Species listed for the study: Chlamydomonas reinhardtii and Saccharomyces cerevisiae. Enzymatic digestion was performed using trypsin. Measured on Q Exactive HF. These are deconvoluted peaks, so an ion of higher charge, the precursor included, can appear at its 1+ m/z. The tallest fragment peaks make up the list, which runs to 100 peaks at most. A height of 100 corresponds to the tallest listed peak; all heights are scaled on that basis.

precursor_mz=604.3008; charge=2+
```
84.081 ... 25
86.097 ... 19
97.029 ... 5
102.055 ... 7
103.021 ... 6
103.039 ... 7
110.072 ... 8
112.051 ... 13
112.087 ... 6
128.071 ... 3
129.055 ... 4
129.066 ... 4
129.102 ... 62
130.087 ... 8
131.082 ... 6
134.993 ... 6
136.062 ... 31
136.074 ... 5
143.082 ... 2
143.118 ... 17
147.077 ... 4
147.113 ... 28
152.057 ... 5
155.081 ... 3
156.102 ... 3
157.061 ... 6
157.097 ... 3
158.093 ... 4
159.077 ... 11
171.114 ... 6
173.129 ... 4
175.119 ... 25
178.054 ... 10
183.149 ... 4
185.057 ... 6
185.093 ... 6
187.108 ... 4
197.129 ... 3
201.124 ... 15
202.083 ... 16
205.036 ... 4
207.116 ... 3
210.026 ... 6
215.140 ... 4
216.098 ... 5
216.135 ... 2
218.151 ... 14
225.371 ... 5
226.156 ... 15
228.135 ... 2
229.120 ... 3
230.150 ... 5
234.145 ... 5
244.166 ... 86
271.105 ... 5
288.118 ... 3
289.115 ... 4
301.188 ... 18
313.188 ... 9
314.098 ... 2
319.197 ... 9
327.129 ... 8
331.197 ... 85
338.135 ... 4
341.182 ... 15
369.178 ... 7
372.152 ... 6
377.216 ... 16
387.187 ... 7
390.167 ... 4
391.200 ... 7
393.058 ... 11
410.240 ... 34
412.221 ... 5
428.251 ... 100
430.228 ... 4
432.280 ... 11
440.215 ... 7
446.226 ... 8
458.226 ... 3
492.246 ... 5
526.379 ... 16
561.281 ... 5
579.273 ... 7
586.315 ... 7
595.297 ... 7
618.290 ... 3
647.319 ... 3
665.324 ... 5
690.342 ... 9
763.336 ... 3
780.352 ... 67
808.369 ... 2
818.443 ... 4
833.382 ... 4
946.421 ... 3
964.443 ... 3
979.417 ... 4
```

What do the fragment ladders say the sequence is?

Precursor m/z 604.3008, charge 2+, neutral mass 1206.587 Da.

y-ion series, C-terminus onward, starting at 19.018 (water plus a proton):
y1 147.113: +128.095 = K
y2 244.166: +97.053 = P
y3 331.197: +87.031 = S
y4 428.251: +97.054 = P
y6 690.342: +262.091 = tentatively D + F, or M + M, order unknown
y7 818.443: +128.101 = K
What remains between the final y ion and the whole peptide (MH+)? 389.15 = a gap, not read here

b ladder, starting at 1.007 for a proton, read from the N-terminus:
b2 202.083: +201.076 = tentatively N + S, order unknown
b3 289.115: +87.032 = S
b4 390.167: +101.052 = T
b6 665.324: +275.157 = tentatively F + K, order unknown
b7 780.352: +115.028 = D
b9 964.443: +184.091 = tentatively P + S, order unknown
Between the last b ion and the whole peptide (MH+ - H2O): 225.14 = tentatively K + P, order unknown

Between the cleavages of b 665.324 and y 690.342, by the precursor mass: 147.06 = F

Combined: (201.076 Da)STKFDPSPK. These steps give only the mass of each gap.

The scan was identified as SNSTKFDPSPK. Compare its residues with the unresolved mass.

SN weighs 201.075, for the gap of 201.076.
The whole peptide comes to 1206.588 Da, against 1206.587 measured.

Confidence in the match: 99%
Identified fragments:
| m/z | ion |
|---|---|
| 84.081 | K-NH3 immonium |
| 129.102 | y1-H2O |
| 130.087 | y1-NH3 |
| 147.113 | y1 |
| 157.097 | internal PS-CO |
| 185.057 | b2-NH3 |
| 185.093 | internal PS |
| 202.083 | b2 |
| 226.156 | y2-H2O |
| 230.150 | internal TK |
| 244.166 | y2 |
| 271.105 | b3-H2O |
| 289.115 | b3 |
| 313.188 | y3-H2O |
| 331.197 | y3 |
| 372.152 | b4-H2O |
| 377.216 | internal TKF |
| 390.167 | b4 |
| 391.200 | internal KFD |
| 410.240 | y4-H2O |
| 428.251 | y4 |
| 492.246 | internal TKFD |
| 595.297 | prec-H2O^2+ |
| 647.319 | b6-H2O |
| 665.324 | b6 |
| 690.342 | y6 |
| 763.336 | b7-NH3 |
| 780.352 | b7 |
| 818.443 | y7 |
| 946.421 | b9-H2O |
| 964.443 | b9 |